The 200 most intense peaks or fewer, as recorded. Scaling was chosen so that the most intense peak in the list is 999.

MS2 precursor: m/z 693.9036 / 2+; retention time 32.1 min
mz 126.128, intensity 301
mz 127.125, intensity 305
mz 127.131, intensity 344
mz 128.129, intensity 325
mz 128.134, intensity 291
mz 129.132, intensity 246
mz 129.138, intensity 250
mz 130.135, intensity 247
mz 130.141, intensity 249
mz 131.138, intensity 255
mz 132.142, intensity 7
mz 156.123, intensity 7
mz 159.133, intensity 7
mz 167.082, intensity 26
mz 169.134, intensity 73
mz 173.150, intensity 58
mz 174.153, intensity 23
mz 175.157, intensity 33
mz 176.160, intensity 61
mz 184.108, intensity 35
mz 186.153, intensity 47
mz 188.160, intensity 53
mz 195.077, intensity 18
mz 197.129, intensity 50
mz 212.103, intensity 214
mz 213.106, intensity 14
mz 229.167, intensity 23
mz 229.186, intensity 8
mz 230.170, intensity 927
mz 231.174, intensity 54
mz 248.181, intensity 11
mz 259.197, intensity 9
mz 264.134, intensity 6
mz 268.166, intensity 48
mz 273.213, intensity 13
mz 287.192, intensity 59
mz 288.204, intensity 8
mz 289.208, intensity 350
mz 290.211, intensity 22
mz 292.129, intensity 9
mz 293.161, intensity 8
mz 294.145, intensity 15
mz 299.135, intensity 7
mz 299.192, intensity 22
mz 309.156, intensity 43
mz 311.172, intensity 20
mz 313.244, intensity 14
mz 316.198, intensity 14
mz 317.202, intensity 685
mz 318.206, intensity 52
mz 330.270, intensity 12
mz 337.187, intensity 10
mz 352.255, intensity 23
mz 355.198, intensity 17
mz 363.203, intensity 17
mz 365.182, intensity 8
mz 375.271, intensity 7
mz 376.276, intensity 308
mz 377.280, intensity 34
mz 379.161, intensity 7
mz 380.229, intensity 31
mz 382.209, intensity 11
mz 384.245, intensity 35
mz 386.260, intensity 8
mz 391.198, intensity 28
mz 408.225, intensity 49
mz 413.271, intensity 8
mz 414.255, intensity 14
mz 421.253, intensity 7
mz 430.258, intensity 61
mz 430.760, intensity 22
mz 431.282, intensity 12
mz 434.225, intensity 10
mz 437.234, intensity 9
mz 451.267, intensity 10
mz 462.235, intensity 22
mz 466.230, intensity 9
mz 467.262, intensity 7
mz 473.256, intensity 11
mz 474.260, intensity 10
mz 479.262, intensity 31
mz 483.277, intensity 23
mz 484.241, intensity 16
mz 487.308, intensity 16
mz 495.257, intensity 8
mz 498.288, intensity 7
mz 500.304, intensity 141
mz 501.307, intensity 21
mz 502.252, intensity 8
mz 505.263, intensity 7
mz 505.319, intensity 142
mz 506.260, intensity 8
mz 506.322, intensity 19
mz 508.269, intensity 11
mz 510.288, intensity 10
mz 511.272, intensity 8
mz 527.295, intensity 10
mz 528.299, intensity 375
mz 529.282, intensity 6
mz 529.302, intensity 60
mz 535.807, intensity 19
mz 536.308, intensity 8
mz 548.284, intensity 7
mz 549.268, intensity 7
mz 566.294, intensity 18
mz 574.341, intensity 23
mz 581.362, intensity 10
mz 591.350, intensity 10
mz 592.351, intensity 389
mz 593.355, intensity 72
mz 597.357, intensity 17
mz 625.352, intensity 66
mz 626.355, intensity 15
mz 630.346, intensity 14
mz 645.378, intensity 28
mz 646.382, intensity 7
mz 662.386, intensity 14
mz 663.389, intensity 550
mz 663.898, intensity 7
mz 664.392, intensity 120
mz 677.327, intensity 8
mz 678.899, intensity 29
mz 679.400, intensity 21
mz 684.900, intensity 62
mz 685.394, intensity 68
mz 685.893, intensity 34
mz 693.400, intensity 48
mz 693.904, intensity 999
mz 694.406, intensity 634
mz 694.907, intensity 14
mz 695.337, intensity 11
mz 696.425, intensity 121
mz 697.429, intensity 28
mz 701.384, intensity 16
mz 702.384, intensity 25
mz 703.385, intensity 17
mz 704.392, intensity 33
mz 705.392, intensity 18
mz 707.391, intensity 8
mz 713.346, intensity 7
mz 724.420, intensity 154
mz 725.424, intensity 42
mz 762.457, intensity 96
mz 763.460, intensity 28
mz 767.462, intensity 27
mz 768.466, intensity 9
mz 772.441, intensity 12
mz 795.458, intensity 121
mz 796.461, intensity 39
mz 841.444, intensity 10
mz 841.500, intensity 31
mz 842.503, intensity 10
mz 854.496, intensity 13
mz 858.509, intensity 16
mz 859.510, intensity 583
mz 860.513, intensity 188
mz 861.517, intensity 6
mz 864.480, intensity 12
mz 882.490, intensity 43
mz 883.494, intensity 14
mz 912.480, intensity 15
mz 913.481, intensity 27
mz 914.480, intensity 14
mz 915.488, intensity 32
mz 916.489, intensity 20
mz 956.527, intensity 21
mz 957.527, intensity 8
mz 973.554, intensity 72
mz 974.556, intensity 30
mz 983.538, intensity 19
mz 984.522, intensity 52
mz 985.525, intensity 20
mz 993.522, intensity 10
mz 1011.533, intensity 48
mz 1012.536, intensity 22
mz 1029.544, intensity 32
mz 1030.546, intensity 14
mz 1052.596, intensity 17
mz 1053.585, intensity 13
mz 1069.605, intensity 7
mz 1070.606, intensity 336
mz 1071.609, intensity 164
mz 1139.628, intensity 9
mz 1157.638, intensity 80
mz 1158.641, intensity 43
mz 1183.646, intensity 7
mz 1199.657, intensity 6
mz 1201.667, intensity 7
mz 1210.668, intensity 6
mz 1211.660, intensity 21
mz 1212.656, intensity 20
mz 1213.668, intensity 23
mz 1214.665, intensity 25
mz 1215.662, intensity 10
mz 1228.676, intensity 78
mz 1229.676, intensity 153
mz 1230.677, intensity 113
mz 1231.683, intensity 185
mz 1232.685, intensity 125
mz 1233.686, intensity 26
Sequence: (tmt)-SPNPVASEK(tmt)
Posterior probability: 99%
Mods: a TMT 6/10/11-plex tag on the N-terminus and a TMT 6/10/11-plex tag on K9
Elemental formula: C55[13C]8H105N13[15N]2O19
Calculated mass: 1385.7920 Da
Precursor mass error: +0.4 ppm
Bonds covered: 8 of 8
Peaks accounted for: 126.128 -> tag reporter | 127.125 -> tag reporter | 127.131 -> tag reporter | 128.129 -> tag reporter | 128.134 -> tag reporter | 129.132 -> tag reporter | 129.138 -> tag reporter | 130.135 -> tag reporter | 130.141 -> tag reporter | 131.138 -> tag reporter | 132.142 -> tag reporter M+1 | 169.134 -> int. PV-CO | 184.108 -> int. PN-CO | 197.129 -> int. PV | 212.103 -> int. PN | 213.106 -> int. PN M+1 | 230.170 -> cleaved tag | 231.174 -> cleaved tag M+1 | 268.166 -> int. PVA | 289.208 -> a1 | 290.211 -> a1 M+1 | 309.156 -> int. PNP | 311.172 -> int. NPV | 317.202 -> b1 | 318.206 -> b1 M+1 | 355.198 -> int. PVAS | 376.276 -> y1 | 377.280 -> y1 M+1 | 382.209 -> int. NPVA | 386.260 -> a2 | 408.225 -> int. PNPV | 414.255 -> b2 | 421.253 -> y6-H2O++ | 430.258 -> y6++ | 430.760 -> y6++ M+1 | 479.262 -> int. PNPVA | 484.241 -> int. PVASE | 487.308 -> y2-H2O | 500.304 -> a3 | 501.307 -> a3 M+1 | 505.319 -> y2 | 506.322 -> y2 M+1 | 510.288 -> b3-H2O | 511.272 -> b3-NH3 | 527.295 -> y8-NH3++ | 528.299 -> b3 | 529.302 -> b3 M+1 | 535.807 -> y8++ | 536.308 -> y8++ M+1 | 566.294 -> int. PNPVAS | 574.341 -> y3-H2O | 592.351 -> y3 | 593.355 -> y3 M+1 | 597.357 -> a4 | 625.352 -> b4 | 626.355 -> b4 M+1 | 645.378 -> y4-H2O | 646.382 -> y4-H2O M+1 | 663.389 -> y4 | 664.392 -> y4 M+1 | 684.900 -> p-H2O++ | 685.394 -> p-NH3++ | 685.893 -> p-NH3++ M+1 | 693.904 -> p++ | 694.406 -> p++ M+1 | 694.907 -> p++ M+2 | 696.425 -> a5 | 697.429 -> a5 M+1 | 707.391 -> b5-NH3 | 724.420 -> b5 | 725.424 -> b5 M+1 | 762.457 -> y5 | 763.460 -> y5 M+1 | 767.462 -> a6 | 768.466 -> a6 M+1 | 795.458 -> b6 | 796.461 -> b6 M+1 | 841.500 -> y6-H2O | 842.503 -> y6-H2O M+1 | 854.496 -> a7 | 859.510 -> y6 | 860.513 -> y6 M+1 | 861.517 -> y6 M+2 | 864.480 -> b7-H2O | 882.490 -> b7 | 883.494 -> b7 M+1 | 956.527 -> y7-NH3 | 957.527 -> y7-NH3 M+1 | 973.554 -> y7 | 974.556 -> y7 M+1 | 983.538 -> a8 | 993.522 -> b8-H2O | 1011.533 -> b8 | 1012.536 -> b8 M+1 | 1052.596 -> y8-H2O | 1053.585 -> y8-NH3 | 1070.606 -> y8 | 1071.609 -> y8 M+1

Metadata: The sample was obtained from Drosophila melanogaster. The sample: run type: fraction series; strain: w1118; material: thorax (skeletal muscle), male; mixed conditions: age 1 week and 8 weeks; fraction: 13. The proteins had been digested by trypsin. The instrument was Orbitrap Fusion, and the fragmentation method was HCD.